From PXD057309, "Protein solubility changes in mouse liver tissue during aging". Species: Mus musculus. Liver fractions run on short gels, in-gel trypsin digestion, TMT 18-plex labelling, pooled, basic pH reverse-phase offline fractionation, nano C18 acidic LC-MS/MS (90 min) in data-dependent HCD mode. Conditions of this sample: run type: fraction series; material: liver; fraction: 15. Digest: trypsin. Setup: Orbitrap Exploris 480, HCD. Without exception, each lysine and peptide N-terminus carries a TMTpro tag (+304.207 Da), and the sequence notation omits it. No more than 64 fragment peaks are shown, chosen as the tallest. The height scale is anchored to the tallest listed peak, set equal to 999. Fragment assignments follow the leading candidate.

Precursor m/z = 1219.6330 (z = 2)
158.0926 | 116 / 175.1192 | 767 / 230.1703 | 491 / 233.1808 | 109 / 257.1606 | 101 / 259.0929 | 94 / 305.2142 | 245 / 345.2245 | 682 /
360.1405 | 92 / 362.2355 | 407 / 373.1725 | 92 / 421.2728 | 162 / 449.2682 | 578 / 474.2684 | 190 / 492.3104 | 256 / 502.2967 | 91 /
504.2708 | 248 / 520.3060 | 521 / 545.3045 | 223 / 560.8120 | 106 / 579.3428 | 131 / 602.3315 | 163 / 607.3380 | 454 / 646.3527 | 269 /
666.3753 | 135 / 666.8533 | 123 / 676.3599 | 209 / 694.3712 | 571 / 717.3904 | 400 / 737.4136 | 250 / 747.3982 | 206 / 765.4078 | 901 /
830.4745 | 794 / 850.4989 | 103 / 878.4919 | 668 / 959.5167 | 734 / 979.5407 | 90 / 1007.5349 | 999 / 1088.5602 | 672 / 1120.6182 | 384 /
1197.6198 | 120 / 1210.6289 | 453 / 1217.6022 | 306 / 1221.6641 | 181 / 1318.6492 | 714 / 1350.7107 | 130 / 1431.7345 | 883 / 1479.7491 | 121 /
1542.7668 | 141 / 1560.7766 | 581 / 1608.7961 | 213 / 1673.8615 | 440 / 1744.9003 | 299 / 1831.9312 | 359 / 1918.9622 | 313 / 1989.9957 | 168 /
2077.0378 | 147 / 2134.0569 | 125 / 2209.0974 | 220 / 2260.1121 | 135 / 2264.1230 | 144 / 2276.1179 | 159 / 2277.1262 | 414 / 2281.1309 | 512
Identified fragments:
- 175.1192: y1
- 345.2245: y3
- 474.2684: y4
- 545.3045: y5
- 646.3527: y6
- 717.3904: y7
- 830.4745: y8
- 959.5167: y9
- 1088.5602: y10
- 1217.6022: y11
- 1318.6492: y12
- 1431.7345: y13
- 1560.7766: y14
- 1673.8615: y15
- 1744.9003: y16
- 1831.9312: y17
- 1918.9622: y18
- 1989.9957: y19
- 2077.0378: y20
- 362.2355: b1
- 449.2682: b2
- 520.3060: b3
- 607.3380: b4
- 694.3712: b5
- 765.4078: b6
- 878.4919: b7
- 1007.5349: b8
- 1120.6182: b9
- 1221.6641: b10
- 1350.7107: b11
- 1479.7491: b12
- 1608.7961: b13
- 158.0926: y1-NH3
- 257.1606: y2-NH3
- 1542.7668: y14-H2O
- 502.2967: b3-H2O
- 676.3599: b5-H2O
- 747.3982: b6-H2O
- 421.2728: a2
- 492.3104: a3
- 579.3428: a4
- 666.3753: a5
- 737.4136: a6
- 850.4989: a7
- 979.5407: a8
- 1210.6289: p-H2O++
- 259.0929: internal EE
- 360.1405: internal TEE
- 373.1725: internal ATAE
- 305.2142: whole tag
Plausible peptides:
#1 GSASSALELTEEELATAEAVR, 0.99
Modifications: only the fixed ones | Monoisotopic mass: 2437.2509 Da | Precursor mass error: +0.2 ppm | Matched intensity: 85% | Bond coverage: 19 of 20 | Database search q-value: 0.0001 | Taxon: Mus musculus